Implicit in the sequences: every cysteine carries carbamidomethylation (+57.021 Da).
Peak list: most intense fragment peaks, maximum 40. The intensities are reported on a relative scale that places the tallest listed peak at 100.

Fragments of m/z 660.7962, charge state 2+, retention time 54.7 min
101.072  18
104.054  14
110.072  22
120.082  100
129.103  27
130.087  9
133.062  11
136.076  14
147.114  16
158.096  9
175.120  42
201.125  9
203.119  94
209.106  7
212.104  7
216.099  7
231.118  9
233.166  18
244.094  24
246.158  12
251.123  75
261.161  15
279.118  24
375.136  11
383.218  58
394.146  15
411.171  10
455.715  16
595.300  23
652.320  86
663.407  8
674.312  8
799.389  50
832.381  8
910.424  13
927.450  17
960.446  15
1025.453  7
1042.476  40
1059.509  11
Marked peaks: 175.120 [y1], 246.158 [y2], 383.218 [y3], 595.300 [y5], 652.320 [y6], 799.389 [y7], 927.450 [y8], 1042.476 [y9], 279.118 [b2], 394.146 [b3], 910.424 [y8-NH3], 455.715 [y8-NH3++], 1025.453 [y9-NH3], 251.123 [a2], 209.106 [HA internal], 216.099 [DQ-CO internal], 244.094 [DQ internal], 375.136 [MDQ internal], 101.072 [Q immonium], 104.054 [M immonium], 110.072 [H immonium], 120.082 [F immonium]
Call: FMDQFGPDHAR (0.99)
Modified residues: none
Chemical formula: C58H81N17O17S
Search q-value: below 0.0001
Protein match: Large ribosomal subunit protein uL23m (MRP20, A0A1D8PCJ1)
Location: 86-96
Taxon: Candida albicans
Measured neutral mass: 1319.578 Da

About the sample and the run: Organism(s): Candida albicans. Experimental condition: material: isolated mitochondria; extract: FASP trypsin digest. Protein digestion was performed with trypsin. These are HCD spectra acquired on LTQ Orbitrap Elite.